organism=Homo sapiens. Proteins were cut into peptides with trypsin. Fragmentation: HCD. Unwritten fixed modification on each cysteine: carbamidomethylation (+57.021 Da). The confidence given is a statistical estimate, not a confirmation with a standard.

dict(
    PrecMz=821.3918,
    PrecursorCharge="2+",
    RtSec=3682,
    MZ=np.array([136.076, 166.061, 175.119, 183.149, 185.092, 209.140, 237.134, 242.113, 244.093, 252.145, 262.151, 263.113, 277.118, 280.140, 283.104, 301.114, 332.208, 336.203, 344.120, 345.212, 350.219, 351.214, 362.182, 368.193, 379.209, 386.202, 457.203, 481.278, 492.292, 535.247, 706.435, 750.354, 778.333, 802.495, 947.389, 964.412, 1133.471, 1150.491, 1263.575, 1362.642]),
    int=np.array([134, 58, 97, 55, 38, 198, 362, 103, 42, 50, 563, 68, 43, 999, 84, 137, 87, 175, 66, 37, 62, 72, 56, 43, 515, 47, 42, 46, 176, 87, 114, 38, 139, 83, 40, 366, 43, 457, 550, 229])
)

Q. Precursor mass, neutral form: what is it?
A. 1640.769 Da, where the mass equals 2 times (m/z − 1.00728).

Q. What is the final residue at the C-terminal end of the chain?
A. R, arginine.

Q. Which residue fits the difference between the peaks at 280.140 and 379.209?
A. The two peaks differ by 99.069; this matches valine (V), residue mass 99.068.

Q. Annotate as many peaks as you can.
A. y1 (175.119) | y2 (262.151) | y5 (535.247) | y7 (778.333) | y8 (964.412) | y9 (1150.491) | y10 (1263.575) | y11 (1362.642) | y12^2 (750.354) | b2 (280.140) | b3 (379.209) | b4 (492.292) | y8-NH3 (947.389) | y9-NH3 (1133.471) | a2 (252.145) | a3 (351.214) | HV-CO internal (209.140) | HV internal (237.134) | NE internal (244.093) | HVL internal (350.219)

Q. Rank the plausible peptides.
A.
#1 [Carbamyl]-VHVLWWNESADSR (confidence 99%)

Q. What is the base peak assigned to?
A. m/z 280.140 is assigned as b2, that is, the first 2 residues (VH), charge 1+.

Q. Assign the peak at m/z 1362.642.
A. The ion at m/z 1362.642 is y11, corresponding to the last 11 residues (VLWWNESADSR), charge 1+.

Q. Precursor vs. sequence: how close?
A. That is an error of -0.3 ppm, since the calculated m/z is 821.3921.

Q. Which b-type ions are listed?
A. b2, b3 and b4.